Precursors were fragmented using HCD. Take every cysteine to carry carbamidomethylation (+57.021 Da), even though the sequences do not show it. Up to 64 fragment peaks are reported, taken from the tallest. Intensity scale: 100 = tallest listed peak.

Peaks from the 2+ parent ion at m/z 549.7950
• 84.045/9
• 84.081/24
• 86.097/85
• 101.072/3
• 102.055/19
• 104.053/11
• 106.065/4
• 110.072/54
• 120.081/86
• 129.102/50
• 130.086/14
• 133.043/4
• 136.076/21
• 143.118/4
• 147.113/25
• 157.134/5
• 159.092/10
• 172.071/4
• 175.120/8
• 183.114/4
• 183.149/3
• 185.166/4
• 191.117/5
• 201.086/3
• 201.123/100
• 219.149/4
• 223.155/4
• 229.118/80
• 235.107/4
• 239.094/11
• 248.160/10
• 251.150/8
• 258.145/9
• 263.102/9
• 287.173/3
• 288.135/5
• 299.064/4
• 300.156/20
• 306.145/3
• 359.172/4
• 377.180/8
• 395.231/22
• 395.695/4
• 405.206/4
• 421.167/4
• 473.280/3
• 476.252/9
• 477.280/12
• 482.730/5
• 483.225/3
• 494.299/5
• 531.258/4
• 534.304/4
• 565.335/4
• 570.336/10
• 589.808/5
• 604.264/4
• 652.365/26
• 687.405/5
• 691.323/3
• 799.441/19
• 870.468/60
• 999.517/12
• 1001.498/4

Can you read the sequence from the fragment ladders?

The precursor ion at m/z 549.7950 carries charge 2+, so its neutral mass is 1097.575 Da.

y series, read from the C-terminus, beginning at water plus a proton (19.018):
y1 147.113: +128.095 = K
y2 248.160: +101.047 = T
y3 395.231: +147.071 = F
y4 494.299: +99.068 = V
y5 565.335: +71.036 = A
y6 652.365: +87.030 = S
y7 799.441: +147.076 = F
y8 870.468: +71.027 = A
y9 999.517: +129.049 = E
Last y -> MH+ (whole peptide): 99.07 = V

b series (read from the N-terminus; start 1.007, a proton):
b2 229.118: +228.111 = perhaps D + L/I, or E + V, or M + P (order unknown)
b3 300.156: +71.038 = A

The matched sequence, VEAFSAVFTK, has a theoretical mass of 1097.576 Da.

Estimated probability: 99%
Peak annotations: imm E-H2O at 84.05, imm K-NH3 at 84.08, imm E at 102.06, imm F at 120.08, y1-H2O at 129.10, y1-NH3 at 130.09, y1 at 147.11, internal EA at 201.09, a2 at 201.12, b2 at 229.12, internal FS at 235.11, y2 at 248.16, internal SAV at 258.15, internal AFS-H2O at 288.14, b3 at 300.16, internal AFS at 306.15, internal AFSA at 377.18, y3 at 395.23, y4 at 494.30, y5 at 565.34, y6 at 652.37, y7 at 799.44, y8 at 870.47, y9 at 999.52